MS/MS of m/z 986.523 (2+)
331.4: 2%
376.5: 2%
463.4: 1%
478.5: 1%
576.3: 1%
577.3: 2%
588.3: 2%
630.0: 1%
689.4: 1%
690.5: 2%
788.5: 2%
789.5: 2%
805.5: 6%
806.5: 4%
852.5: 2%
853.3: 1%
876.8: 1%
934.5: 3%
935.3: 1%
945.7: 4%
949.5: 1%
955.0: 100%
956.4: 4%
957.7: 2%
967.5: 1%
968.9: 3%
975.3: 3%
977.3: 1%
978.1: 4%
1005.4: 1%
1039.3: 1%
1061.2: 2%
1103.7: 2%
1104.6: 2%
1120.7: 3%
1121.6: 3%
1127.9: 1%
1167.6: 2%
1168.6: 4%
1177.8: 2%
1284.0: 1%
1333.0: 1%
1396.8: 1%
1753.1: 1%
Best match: [TMT6plex]-TFVLDEADEM[Oxidation]LSK[TMT6plex] (prob. 0.99)
Cleavages seen: 6 of 12
Protein: RNA helicase (PAPYR_2619, A0ABQ8UPS0)
Position in protein: 180-192
Neutral mass: 1971.031 Da
Assigned peaks: y(2) 463.4; b(3) 577.3; b(4) 690.5; b(5)-NH3 788.5; b(5) 805.5; y(5) 852.5; y(5) iso1 853.3; b(6) 934.5; b(6) iso1 935.3; y(6)-H2O 949.5; b(8) 1120.7; y(8) 1167.6

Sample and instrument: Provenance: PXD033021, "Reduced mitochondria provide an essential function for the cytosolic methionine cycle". Species of origin: Paratrimastix pyriformis. Recorded for this sample: material: cells; tmt channels: differential centrifugation subcellular fractions (LOPIT). Digestion: trypsin. Precursors were fragmented using CID; instrument: Orbitrap Fusion. MS2 resolution: low (0.5 m/z tolerance).